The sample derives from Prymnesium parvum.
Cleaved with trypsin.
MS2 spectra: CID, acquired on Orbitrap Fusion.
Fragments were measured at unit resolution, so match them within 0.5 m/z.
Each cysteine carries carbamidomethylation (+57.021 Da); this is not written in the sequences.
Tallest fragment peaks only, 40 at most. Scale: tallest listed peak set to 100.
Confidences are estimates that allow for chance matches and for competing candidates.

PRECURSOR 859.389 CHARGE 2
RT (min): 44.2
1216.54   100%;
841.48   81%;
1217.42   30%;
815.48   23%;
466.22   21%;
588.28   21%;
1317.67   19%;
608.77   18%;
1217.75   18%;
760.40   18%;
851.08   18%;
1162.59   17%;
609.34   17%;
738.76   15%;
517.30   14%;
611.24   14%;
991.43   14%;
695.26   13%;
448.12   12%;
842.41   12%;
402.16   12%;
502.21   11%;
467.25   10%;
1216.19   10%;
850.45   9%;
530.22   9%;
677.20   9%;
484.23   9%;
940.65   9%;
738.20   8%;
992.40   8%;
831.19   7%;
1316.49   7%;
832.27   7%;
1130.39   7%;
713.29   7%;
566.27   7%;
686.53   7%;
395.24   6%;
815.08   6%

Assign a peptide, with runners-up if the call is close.
ELGTTPQCAGDADVQR [almost certain, 99%]

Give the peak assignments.
402.16 y3, 484.23 b5-H2O, 502.21 b5, 517.30 y4, 588.28 y5, 608.77 y11++, 760.40 y7, 850.45 precursor-H2O++, 991.43 y9, 992.40 y9 isotope, 1130.39 b11, 1216.54 y11, 1217.42 y11 isotope, 1316.49 b13, 1317.67 y12

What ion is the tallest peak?
Peak at m/z 1216.54, assigned y11: the last 11 residues (PQCAGDADVQR), charge 1+.

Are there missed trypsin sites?
None.